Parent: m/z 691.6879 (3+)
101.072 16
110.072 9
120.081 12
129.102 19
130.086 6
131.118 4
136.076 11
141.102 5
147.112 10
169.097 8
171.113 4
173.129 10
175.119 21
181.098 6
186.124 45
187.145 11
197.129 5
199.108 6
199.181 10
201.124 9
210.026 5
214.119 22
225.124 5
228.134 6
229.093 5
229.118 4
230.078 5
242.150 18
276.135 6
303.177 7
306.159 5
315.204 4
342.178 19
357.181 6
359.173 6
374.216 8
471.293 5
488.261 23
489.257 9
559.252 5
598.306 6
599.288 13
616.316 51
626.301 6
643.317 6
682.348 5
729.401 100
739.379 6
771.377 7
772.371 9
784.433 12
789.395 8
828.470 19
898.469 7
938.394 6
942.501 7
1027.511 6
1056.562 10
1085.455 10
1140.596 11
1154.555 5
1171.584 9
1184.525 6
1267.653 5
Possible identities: {"NVQFTAGAIDNNVIQNAQR": "firm"}
Precursor mass error: +0.9 ppm
Intensity explained: 64%
Bonds covered: 12 of 18
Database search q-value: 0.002
Neutral mass: 2072.042 Da
Peptide ends: one end was not made by the enzyme
Identified fragments: 175.12 -> y1 | 303.18 -> y2 | 374.22 -> y3 | 488.26 -> y4 | 616.32 -> y5 | 729.40 -> y6 | 828.47 -> y7 | 1056.56 -> y9 | 1171.58 -> y10 | 214.12 -> b2 | 342.18 -> b3 | 789.40 -> b8 | 599.29 -> y5-NH3 | 1154.56 -> y10-NH3 | 1267.65 -> y11-NH3 | 643.32 -> b6-H2O | 771.38 -> b8-H2O | 772.37 -> b8-NH3 | 186.12 -> a2 | 201.12 -> int. ID-CO | 228.13 -> int. VQ | 229.09 -> int. NN | 229.12 -> int. ID | 230.08 -> int. DN | 242.15 -> int. IQ | 276.14 -> int. QF | 101.07 -> imm. Q | 120.08 -> imm. F

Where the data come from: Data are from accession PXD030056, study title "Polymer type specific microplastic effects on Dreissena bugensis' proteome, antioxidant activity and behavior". Biological source: Dreissena rostriformis bugensis. Conditions of this sample: material: digestive gland. For digestion, trypsin was used. The instrument in this experiment was Q Exactive HF-X.